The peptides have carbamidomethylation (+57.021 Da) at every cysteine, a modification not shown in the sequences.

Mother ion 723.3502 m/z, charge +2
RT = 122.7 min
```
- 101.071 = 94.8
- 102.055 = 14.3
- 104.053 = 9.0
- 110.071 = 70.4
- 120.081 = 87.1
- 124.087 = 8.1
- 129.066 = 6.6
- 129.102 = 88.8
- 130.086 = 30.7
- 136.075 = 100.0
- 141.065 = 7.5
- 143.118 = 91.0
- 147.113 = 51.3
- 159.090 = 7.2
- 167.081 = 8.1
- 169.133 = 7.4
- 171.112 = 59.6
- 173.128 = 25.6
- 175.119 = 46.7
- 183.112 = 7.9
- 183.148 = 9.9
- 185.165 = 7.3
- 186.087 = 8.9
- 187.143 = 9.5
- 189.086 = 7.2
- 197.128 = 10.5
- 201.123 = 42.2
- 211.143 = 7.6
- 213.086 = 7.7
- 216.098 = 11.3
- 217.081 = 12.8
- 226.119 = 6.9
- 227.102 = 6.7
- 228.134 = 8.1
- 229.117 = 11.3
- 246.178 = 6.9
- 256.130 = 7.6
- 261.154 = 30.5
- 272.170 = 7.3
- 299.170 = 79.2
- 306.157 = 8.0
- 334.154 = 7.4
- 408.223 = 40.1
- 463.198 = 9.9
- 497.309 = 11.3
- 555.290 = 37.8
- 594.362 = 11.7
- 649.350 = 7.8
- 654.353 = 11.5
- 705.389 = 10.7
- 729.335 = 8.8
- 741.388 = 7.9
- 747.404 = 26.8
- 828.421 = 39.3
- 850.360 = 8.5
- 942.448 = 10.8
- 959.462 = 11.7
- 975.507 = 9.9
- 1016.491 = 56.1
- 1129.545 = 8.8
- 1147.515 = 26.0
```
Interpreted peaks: {"101.071": "Imm-Q", "143.118": "a2", "129.102": "y1-H2O", "120.081": "Imm-F", "299.170": "b3", "171.112": "b2", "1016.491": "y9", "147.113": "y1", "408.223": "y3", "828.421": "y7", "555.290": "y4", "130.086": "y1-NH3", "261.154": "y2", "1147.515": "y10", "959.462": "y8", "654.353": "y5", "104.053": "Imm-M", "228.134": "internal-VQ", "741.388": "y6"}
Likeliest peptide: AVQMGMSSVFFNK (0.99)
PTMs: none
Elemental formula: C64H100N16O18S2
Backbone bonds with an ion: 11 of 12
Protein: Cytosolic 10-formyltetrahydrofolate dehydrogenase (Aldh1l1, Q8R0Y6)
Neutral mass: 1444.686 Da

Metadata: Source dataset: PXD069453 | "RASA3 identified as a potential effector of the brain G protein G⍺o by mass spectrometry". The sample was obtained from Mus musculus. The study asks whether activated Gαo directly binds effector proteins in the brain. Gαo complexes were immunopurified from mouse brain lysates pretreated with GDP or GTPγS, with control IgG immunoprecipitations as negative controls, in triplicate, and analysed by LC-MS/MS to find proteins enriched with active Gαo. Recorded for this sample: material: whole brain lysate immunoprecipitate; treatment: anti-Gαo IP, GDP; dose: 100 µM nucleotide; extract: gel plug in-gel tryptic digest. The protease here was trypsin. Which instrument? Q Exactive Plus.